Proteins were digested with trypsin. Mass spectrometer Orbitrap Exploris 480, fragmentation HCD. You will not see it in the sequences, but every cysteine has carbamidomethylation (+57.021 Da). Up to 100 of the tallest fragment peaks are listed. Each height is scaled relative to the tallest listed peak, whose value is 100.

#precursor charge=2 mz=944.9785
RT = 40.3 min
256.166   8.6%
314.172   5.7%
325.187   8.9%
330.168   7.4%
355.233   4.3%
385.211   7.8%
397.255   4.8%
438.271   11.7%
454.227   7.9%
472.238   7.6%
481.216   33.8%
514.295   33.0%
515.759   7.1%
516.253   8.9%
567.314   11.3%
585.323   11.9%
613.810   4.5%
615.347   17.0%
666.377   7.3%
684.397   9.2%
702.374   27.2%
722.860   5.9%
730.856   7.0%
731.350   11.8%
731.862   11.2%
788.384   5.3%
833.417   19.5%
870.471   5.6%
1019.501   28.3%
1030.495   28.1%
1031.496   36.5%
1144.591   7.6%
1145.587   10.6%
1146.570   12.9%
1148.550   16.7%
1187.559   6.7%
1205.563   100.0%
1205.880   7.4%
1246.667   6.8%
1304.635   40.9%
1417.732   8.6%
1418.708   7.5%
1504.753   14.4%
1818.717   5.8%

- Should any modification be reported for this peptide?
  None to report.

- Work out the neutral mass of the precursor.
  The m/z less the proton mass (1.00728), all multiplied by 2, is 1887.942 Da.

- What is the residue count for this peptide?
  Number of residues: 17.

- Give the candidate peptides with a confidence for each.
  AALESLVGEWMSTPLER
Posterior probability: 99%
Also possible: -

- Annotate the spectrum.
  b(3) (256.166) | int(ALE) (314.172) | int(LES) (330.168) | b(4) (385.211) | b(5)-H2O (454.227) | b(5) (472.238) | y(4) (514.295) | b(6)-H2O (567.314) | b(6) (585.323) | y(5) (615.347) | b(7)-H2O (666.377) | b(7) (684.397) | y(6) (702.374) | y(7) (833.417) | b(9) (870.471) | y(8) (1019.501) | y(9) (1148.550) | b(11) (1187.559) | y(10) (1205.563) | y(11) (1304.635) | y(12) (1417.732) | y(13) (1504.753)

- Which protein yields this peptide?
  diacylglycerol O-acyltransferase (MXAN_1127, Q1DD86), residues 94 to 110.

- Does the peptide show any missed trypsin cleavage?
  No missed sites.